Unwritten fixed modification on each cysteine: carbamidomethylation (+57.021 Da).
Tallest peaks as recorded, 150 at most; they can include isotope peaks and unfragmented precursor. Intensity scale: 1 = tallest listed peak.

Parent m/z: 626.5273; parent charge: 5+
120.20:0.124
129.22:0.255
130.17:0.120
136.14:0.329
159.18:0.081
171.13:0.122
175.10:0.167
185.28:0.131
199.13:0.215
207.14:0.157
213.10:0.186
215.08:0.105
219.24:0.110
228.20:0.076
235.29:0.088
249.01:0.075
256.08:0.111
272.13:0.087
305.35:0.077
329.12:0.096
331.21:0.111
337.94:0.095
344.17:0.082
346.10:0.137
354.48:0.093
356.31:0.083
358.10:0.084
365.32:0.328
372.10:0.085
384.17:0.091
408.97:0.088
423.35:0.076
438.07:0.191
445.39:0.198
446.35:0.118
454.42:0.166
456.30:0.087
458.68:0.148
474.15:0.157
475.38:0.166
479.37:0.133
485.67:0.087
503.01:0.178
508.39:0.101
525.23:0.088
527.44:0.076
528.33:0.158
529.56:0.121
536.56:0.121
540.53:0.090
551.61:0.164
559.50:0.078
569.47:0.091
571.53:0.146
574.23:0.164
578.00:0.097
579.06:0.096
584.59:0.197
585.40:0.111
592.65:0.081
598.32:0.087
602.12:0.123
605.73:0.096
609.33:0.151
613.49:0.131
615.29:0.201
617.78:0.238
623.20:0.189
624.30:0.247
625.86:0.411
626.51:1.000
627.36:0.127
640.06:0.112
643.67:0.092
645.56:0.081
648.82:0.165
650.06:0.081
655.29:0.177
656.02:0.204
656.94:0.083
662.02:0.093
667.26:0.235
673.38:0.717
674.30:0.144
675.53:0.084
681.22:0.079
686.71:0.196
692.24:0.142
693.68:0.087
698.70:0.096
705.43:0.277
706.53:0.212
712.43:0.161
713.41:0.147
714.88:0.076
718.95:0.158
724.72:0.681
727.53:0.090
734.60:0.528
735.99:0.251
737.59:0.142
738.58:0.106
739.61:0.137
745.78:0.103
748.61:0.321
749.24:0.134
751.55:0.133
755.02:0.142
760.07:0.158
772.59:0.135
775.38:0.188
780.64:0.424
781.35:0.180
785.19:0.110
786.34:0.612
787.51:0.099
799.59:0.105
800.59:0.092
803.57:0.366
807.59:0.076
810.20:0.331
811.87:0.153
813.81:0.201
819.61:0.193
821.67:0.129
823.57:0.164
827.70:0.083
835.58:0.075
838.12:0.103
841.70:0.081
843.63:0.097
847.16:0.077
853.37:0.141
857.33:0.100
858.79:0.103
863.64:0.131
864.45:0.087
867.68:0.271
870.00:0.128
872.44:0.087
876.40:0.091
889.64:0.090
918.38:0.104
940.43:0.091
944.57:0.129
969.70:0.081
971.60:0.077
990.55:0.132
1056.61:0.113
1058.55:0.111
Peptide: KVDCAVVNAGDGAHEHPTQALLDALTIRR selected as M+1 85%; anything else 15%
Molecular formula: C132H219N43O43S; Explained intensity: 20%; Backbone bonds with an ion: 13 of 28; Organism: Methylorubrum extorquens; Measured neutral mass: 3127.600 Da (M+1 peak); Order taken from the database: K1-V2, D3-A5, N8-G10, E15-H16, P17-D23, A24-I27
Peak identities: 175.10 is y1, 228.20 is b2, 331.21 is y2, 365.32 is y6^2, 574.23 is b5, 624.30 is y16^3, 667.26 is y18^3, 673.38 is b6, 674.30 is b6+i, 705.43 is y19^3, 724.72 is y20^3 or b21^3, 734.60 is y13^2, 786.34 is y22^3, 867.68 is y15^2, 971.60 is y17^2

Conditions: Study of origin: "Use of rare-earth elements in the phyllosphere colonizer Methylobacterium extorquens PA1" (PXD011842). The sample comes from Methylorubrum extorquens PA1. Recorded for this sample: strain: PA1; material: bacterial cells. Cleaved with trypsin. For these measurements the instrument was Orbitrap Fusion and fragmentation was done by HCD. Fragment m/z values are accurate only to about 0.5.